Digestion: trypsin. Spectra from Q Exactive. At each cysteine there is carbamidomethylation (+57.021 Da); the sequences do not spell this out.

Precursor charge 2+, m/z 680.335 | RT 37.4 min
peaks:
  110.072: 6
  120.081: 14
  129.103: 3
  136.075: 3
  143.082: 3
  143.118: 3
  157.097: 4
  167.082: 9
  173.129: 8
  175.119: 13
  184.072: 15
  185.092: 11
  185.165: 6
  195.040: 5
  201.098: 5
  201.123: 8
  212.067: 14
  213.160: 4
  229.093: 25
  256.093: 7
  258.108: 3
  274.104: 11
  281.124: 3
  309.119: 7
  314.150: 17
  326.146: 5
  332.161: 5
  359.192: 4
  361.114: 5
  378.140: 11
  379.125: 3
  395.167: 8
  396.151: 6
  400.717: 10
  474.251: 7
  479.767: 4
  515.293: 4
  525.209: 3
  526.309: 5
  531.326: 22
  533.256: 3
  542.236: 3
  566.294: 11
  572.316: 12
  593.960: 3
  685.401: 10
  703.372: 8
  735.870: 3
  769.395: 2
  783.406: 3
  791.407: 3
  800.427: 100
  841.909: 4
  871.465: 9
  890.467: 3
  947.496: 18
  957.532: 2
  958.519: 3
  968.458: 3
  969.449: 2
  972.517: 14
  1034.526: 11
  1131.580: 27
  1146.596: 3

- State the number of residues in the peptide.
  13 residues in total.

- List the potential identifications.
  NNPSFPGDSGVIR
Confidence in the match: secure

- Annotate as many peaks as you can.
  F immonium (120.081), int(GV-CO) (129.103), int(GV) (157.097), int(PS-H2O) (167.082), y(1) (175.119), int(PS) (185.092), int(VI-CO) (185.165), a(2) (201.098), b(2)-NH3 (212.067), int(VI) (213.160), b(2) (229.093), b(3)-NH3 (309.119), int(PSF-H2O) (314.150), b(3) (326.146), int(PSF) (332.161), b(4)-H2O (395.167), b(4)-NH3 (396.151), y(8)^2 (400.717), y(9)^2 (474.251), y(5) (531.326), b(5)-H2O (542.236), y(11)^2 (566.294), y(7) (703.372), y(8)-NH3 (783.406), y(8) (800.427), y(9) (947.496), y(10) (1034.526), y(11) (1131.580)
Likely co-fragmented peptide: ASDITADLGPAATR, charge 2, m/z 679.85; its peaks: b(3) (274.104), y(5) (515.293), y(6) (572.316), y(7) (685.401), y(9) (871.465), y(10) (972.517)